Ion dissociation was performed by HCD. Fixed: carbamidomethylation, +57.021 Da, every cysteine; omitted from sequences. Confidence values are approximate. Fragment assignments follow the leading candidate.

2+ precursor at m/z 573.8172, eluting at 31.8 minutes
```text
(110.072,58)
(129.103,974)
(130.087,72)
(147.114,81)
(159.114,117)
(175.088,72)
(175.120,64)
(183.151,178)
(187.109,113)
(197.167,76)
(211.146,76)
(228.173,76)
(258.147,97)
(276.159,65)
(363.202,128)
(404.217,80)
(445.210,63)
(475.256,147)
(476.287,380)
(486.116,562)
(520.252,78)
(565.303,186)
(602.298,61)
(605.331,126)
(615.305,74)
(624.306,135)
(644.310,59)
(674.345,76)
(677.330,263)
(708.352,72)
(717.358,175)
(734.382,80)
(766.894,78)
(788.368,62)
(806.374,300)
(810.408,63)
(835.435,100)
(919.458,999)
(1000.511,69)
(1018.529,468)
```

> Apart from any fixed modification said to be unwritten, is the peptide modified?
Yes - deamidation on Q8.

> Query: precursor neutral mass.
Taking the proton mass 1.00728 off the m/z and then multiplying by 2 gives 1145.620 Da.

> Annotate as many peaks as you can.
129.103: y1-H2O
130.087: y1-NH3
147.114: y1
211.146: b2-NH3
228.173: b2
258.147: y2-H2O
276.159: y2
363.202: b6-H2O(2+)
404.217: y3
565.303: prec-NH3(2+)
677.330: y5
788.368: y6-H2O
806.374: y6
919.458: y7
1000.511: b8
1018.529: y8

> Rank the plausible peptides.
KVLECLQQ[Deamidated]K, very likely, 95%

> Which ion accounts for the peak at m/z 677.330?
m/z 677.330 represents y5, namely the last 5 residues (CLQQK), charge 1+.

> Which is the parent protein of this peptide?
Regulator of telomere elongation helicase 1 (RTEL1, Q9NZ71), residues 27 to 35.

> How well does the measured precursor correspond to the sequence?
The expected m/z is 573.8130, making the error +7.3 ppm.